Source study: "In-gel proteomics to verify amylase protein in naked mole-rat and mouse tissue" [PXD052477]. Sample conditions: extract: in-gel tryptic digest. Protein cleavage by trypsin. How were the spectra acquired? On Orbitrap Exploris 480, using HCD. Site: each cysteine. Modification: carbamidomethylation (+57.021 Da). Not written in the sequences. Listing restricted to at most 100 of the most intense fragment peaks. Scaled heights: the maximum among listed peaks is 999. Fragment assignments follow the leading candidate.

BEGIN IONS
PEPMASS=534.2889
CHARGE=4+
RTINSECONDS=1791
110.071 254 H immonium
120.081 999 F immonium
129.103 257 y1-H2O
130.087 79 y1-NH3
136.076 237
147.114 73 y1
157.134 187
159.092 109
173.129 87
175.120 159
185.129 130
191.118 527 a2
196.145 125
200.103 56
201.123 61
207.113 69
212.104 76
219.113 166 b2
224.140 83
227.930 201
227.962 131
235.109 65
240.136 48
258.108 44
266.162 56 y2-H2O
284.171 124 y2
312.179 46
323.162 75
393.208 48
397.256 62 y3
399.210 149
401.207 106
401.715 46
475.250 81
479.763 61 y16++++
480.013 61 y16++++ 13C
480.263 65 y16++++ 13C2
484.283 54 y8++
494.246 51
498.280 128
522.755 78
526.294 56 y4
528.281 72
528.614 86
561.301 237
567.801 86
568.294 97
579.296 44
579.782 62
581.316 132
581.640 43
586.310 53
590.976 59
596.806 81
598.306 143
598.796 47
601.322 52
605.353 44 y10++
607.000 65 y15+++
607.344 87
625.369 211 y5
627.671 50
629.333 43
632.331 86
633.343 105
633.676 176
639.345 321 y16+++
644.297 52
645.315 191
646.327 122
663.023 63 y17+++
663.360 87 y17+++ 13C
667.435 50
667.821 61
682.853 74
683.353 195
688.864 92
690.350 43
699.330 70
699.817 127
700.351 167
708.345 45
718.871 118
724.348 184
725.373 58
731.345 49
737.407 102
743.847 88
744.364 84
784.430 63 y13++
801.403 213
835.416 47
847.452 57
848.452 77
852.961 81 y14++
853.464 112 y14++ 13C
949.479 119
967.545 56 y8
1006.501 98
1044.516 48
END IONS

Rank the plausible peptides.
FAPNHTKELEDKVVELHK (0.99)
Likely also present: LAQENGWGVM[Oxidation]VSHR [z=3] - y1 175.120, b2 185.129, y2 312.179, y3 399.210, y4 498.280, y5 645.315, y7 801.403